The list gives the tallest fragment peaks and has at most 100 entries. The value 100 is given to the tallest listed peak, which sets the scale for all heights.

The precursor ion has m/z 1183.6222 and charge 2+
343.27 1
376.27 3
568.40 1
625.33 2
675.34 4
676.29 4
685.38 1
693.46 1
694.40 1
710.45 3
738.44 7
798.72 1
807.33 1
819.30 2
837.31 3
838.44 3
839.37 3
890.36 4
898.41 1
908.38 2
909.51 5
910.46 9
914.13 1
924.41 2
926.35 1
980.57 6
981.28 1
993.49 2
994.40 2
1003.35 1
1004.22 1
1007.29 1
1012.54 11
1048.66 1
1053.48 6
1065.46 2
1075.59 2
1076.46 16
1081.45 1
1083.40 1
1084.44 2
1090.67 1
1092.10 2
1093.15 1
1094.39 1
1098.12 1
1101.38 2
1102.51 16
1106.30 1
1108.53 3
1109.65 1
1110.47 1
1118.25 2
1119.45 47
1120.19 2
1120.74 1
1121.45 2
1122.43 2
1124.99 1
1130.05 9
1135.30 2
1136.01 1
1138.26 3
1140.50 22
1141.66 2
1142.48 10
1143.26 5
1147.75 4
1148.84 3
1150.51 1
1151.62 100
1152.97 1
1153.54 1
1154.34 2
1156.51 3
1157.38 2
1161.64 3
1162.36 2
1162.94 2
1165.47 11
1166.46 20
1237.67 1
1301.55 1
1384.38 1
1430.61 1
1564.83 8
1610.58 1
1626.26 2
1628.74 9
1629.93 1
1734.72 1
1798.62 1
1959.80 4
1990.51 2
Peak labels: 376.27 y1 +K[TMT6plex]; 837.31 y5; 1628.74 y12; 1012.54 y16^2; 625.33 b4; 738.44 b5 +L; 1053.48 y7-H2O; 710.45 a5; 1629.93 y12 M+1
Candidate sequences: {"[TMT6plex]-LPQGLPTEETM[Oxidation]SSTC[Carbamidomethyl]LK[TMT6plex]": "probable, 90%"}
Elemental formula: C95[13C]8H174N22[15N]2O34S2 | Calculated mass: 2365.2275 Da | Precursor mass error: +1.0 ppm | Share of listed intensity explained: 10% | Cleavages seen: 5 of 16 | Protein: Large ribosomal subunit protein uL30m (Mrpl30, Q9D7N6) | Residues: 124-140 | Taxon: Mus musculus

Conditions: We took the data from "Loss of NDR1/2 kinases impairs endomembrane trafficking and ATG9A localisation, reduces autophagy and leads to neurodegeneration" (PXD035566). The origin of the sample is Mus musculus. Hippocampus lysis, trypsin digestion, TMT 10-plex labelling, pooling, C18 cleanup, sequential TiO2/Fe-NTA phosphoenrichment (flow-through for total proteome), high-pH reversed-phase fractionation; DDA on Orbitrap Eclipse with HCD MS2 or SPS MS3. Sample details: strain: C57BL/6J background; material: hippocampus; time: postnatal day 20; extract: total proteome (phospho-enrichment flow-through), high-pH reversed-phase fraction; tmt mix: 5 control and 5 Ndr1/2 double knockout hippocampi; fraction: high-pH fraction 4. Digestion enzyme: trypsin. Tandem mass spectra were obtained on Orbitrap Eclipse by means of CID fragmentation. Fragment masses are of low resolution, good to about 0.5 m/z.